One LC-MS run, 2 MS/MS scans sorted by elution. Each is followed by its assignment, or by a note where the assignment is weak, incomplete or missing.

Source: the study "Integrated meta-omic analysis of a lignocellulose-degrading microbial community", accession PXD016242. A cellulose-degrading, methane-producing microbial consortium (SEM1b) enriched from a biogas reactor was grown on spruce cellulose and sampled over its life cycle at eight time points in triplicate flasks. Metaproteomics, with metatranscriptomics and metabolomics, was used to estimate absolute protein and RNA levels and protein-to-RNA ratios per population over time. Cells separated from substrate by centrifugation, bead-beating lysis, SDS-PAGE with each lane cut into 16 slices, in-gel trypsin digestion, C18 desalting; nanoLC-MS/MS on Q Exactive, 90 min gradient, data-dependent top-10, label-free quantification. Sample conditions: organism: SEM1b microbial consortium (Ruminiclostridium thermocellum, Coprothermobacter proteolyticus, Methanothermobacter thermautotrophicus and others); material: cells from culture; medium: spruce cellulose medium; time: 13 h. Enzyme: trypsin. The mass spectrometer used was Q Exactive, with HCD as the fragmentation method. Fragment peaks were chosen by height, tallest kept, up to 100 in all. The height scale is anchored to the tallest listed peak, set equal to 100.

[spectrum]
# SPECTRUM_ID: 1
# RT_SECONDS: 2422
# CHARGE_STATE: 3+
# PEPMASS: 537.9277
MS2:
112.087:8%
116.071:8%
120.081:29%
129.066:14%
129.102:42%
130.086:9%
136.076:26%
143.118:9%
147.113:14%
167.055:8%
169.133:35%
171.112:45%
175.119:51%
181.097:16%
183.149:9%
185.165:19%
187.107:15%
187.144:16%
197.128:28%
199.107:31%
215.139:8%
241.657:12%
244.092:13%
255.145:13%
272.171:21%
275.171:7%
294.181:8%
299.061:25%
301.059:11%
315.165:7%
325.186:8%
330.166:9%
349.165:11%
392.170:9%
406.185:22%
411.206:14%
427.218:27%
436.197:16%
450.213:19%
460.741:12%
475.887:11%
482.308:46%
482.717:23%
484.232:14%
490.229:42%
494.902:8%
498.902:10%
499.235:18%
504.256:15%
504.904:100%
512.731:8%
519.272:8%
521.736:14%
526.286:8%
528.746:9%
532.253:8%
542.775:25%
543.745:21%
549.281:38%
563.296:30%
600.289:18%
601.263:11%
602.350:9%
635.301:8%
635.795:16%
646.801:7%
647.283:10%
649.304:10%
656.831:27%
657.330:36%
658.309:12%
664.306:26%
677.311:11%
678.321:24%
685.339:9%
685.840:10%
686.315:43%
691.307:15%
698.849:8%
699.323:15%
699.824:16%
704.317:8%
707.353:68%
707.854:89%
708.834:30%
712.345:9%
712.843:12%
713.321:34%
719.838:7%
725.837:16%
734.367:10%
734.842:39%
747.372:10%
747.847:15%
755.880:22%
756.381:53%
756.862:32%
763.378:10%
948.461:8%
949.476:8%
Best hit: no confident match

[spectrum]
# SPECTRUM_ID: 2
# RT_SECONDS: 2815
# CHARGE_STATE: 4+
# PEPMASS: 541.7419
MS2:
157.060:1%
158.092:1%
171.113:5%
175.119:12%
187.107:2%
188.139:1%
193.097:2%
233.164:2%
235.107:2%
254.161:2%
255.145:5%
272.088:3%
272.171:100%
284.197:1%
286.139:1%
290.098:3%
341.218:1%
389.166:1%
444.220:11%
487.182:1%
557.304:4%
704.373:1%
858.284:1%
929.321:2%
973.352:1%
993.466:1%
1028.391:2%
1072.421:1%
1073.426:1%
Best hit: GILGYTEDAVVSSDFIGDPR, carrying an iron(III) ion in place of three protons (+52.911 Da) at an undetermined site - fairly confident, 90%
Annotation: y(1)-NH3 158.092; b(2) 171.113; y(1) 175.119; internal VS 187.107; y(2)-H2O 254.161; y(2)-NH3 255.145; internal SSD-H2O 272.088; y(2) 272.171; b(3) 284.197; internal DAV 286.139; internal SSD 290.098; b(4) 341.218; internal VSSD 389.166; y(4) 444.220; y(5) 557.304; y(6) 704.373; b(9) 973.352; y(9) 993.466; b(10) 1072.421; b(10) iso1 1073.426